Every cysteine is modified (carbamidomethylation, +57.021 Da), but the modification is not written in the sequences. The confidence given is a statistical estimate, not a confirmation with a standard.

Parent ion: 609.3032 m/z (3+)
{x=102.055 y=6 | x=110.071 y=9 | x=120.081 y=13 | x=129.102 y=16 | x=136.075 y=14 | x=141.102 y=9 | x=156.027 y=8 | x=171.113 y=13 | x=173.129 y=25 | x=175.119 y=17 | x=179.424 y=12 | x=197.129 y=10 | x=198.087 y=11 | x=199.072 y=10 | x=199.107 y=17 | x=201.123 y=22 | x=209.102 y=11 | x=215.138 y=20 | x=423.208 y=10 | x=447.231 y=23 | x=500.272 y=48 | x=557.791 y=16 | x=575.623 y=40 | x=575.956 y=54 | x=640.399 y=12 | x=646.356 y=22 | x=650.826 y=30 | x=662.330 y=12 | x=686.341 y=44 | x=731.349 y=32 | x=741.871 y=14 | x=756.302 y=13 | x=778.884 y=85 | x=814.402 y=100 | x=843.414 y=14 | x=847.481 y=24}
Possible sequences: {"TPAGQAWDALNPADSRR": "highly likely"}
Theoretical neutral mass: 1824.8867 Da | Precursor mass error: +0.6 ppm | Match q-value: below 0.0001 | Protein match: Uncharacterized protein (TGME49_266630, A0A125YLZ6) | Residues: 355-371 | Protein's organism: Toxoplasma gondii
Assigned peaks:
{x=102.055 y=6 "?" | x=110.071 y=9 "?" | x=120.081 y=13 "?" | x=129.102 y=16 "?" | x=136.075 y=14 "?" | x=141.102 y=9 "?" | x=156.027 y=8 "?" | x=171.113 y=13 "a2" | x=173.129 y=25 "?" | x=175.119 y=17 "y1" | x=179.424 y=12 "?" | x=197.129 y=10 "?" | x=198.087 y=11 "?" | x=199.072 y=10 "?" | x=199.107 y=17 "b2" | x=201.123 y=22 "?" | x=209.102 y=11 "?" | x=215.138 y=20 "?" | x=423.208 y=10 "?" | x=447.231 y=23 "?" | x=500.272 y=48 "y9++" | x=557.791 y=16 "y10++" | x=575.623 y=40 "y16+++" | x=575.956 y=54 "y16+++ M+1" | x=640.399 y=12 "?" | x=646.356 y=22 "?" | x=650.826 y=30 "y11++" | x=662.330 y=12 "?" | x=686.341 y=44 "y12++" | x=731.349 y=32 "?" | x=741.871 y=14 "y13-NH3++" | x=756.302 y=13 "?" | x=778.884 y=85 "y14++" | x=814.402 y=100 "y15++" | x=843.414 y=14 "?" | x=847.481 y=24 "?"}

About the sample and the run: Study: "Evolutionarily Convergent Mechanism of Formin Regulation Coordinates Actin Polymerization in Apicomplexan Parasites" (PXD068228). Sample organism: Toxoplasma gondii ME49. Sample conditions: strain: ME49; extract: in-gel tryptic digest. Cleaved with trypsin. The mass spectrometer used for acquisition was Orbitrap Eclipse.